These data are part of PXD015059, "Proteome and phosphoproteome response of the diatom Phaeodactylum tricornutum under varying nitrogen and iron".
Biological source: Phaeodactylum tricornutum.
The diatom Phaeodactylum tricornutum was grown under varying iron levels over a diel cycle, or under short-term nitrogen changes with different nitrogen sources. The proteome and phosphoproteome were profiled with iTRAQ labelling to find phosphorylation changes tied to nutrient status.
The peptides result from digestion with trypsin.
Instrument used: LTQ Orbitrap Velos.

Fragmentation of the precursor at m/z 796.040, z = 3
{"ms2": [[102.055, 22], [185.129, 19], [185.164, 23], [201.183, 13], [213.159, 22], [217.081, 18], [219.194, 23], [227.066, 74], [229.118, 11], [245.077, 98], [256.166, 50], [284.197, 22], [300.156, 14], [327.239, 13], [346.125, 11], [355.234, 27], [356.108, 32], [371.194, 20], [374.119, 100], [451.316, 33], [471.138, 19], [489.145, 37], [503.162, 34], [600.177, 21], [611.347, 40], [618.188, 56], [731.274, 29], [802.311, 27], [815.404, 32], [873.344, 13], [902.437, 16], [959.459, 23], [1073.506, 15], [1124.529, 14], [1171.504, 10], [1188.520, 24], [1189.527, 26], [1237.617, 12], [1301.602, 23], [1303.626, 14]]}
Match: (+42.01)-SDEEDIAALVIDNGSGM(+15.99)C(+57.02)K(+304.21)
Estimated confidence: near certain, 99%
Other contenders: none
Mods: acetylation on the N-terminus, oxidation on M17, carbamidomethylation on C18 and an iTRAQ 8-plex tag on K19 | Molecular formula: C90[13C]7H160N25[15N]O39S2 | Intensity explained: 93% | Precursor neutral mass: 2385.098 Da | Stretches of unproven order: S1-D2, L9-V10, G16-M17
Peak labels: a1 (102.055); internal IA (185.129); internal LV-28 (185.164); internal LV (213.159); a2 (217.081); b2-18 (227.066); internal DI (229.118); b2 (245.077); internal IAA (256.166); internal ALV (284.197); internal DIA (300.156); a3 (346.125); internal AALV (355.234); b3-18 (356.108); internal DIAA (371.194); b3 (374.119); y1 (451.316); internal DEED (489.145); b4 (503.162); b5-18 (600.177); y2 (611.347); b5 (618.188); b6 (731.274); b7 (802.311); y4 (815.404); b8 (873.344); y5 (902.437); y6 (959.459); y7 (1073.506); y8-64 (1124.529); y8-17 (1171.504); y8 (1188.520); y8 13C (1189.527); y9-64 (1237.617); y9 (1301.602)